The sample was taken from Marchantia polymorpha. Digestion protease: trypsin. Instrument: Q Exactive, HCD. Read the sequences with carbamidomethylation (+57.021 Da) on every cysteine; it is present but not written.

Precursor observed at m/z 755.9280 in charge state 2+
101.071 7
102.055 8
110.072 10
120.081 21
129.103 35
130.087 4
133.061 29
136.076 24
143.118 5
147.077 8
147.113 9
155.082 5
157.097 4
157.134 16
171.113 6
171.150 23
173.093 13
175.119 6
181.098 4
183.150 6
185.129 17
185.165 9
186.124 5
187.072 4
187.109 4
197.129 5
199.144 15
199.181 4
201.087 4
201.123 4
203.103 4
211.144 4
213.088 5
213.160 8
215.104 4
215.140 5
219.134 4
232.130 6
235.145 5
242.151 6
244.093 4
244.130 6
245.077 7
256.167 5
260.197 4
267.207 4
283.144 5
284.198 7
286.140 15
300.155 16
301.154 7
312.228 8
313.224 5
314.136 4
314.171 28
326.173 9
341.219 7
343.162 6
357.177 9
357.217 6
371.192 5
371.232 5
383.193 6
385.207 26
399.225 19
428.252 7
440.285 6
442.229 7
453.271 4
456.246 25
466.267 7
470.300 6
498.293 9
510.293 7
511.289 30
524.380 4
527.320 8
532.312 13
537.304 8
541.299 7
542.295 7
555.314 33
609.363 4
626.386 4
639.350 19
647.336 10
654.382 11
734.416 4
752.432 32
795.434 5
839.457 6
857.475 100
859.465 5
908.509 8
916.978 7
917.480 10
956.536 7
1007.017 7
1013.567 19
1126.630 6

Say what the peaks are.
219.134 y(2) +LS; 532.312 y(6); 647.336 y(7) +D; 857.475 y(9) +PI; 956.536 y(10) +V; 1013.567 y(11) +G; 199.144 b(2) +VV; 314.171 b(3) +D; 385.207 b(4) +A; 498.293 b(5) +L; 555.314 b(6) +G; 654.382 b(7) +V; 201.123 y(2)-H2O; 839.457 y(9)-H2O; 537.304 b(6)-H2O; 171.150 a(2); 357.217 a(4); 470.300 a(5); 527.320 a(6); 626.386 a(7); 242.151 internal ALG; 286.140 internal VDA; 300.155 internal DAL; 326.173 internal PID; 341.219 internal ALGV; 357.177 internal DALG; 383.193 internal PIDG; 399.225 internal VDAL; 511.289 internal PIDGK

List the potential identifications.
VVDALGVPIDGKGALS
Probability: 0.99

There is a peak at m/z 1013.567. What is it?
Ion y(11) is the peak at m/z 1013.567: the last 11 residues (GVPIDGKGALS), charge 1+.

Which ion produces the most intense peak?
At m/z 857.475: y(9), corresponding to the last 9 residues (PIDGKGALS), charge 1+.

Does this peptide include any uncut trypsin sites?
The count is 1, after K12.